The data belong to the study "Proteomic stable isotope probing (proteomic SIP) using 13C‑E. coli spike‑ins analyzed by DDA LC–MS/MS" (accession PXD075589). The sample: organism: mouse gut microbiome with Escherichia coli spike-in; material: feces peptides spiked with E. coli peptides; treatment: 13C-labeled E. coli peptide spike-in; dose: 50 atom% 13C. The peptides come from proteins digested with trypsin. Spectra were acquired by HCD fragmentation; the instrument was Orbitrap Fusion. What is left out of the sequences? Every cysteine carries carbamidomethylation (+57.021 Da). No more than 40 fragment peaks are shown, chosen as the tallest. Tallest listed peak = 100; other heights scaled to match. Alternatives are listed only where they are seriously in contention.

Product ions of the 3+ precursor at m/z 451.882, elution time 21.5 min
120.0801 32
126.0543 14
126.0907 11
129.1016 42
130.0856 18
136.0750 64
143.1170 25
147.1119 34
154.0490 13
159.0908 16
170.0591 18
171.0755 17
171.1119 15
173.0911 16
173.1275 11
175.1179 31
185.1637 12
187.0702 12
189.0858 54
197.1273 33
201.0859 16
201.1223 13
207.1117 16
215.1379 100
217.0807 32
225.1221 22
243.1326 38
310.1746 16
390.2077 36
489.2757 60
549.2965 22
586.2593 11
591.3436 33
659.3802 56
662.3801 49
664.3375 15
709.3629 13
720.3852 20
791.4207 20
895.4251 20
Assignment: SEELGEYHVYK (secure)
PTMs: none
Theoretical neutral mass: 1352.6248 Da
Share of listed intensity explained: 27%
Cleavages seen: 5 of 10
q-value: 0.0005
Residues the ladder does not order: S1-E2, E3-L4, G5-E6, Y7-V9
Interpreted peaks: y1+ (147.1119), y2+ (310.1746), y5+ (709.3629), y7+ (895.4251), b2+ (217.0807), y1-H2O+ (129.1016), y1-NH3+ (130.0856), a2+ (189.0858), imm Y (136.0750)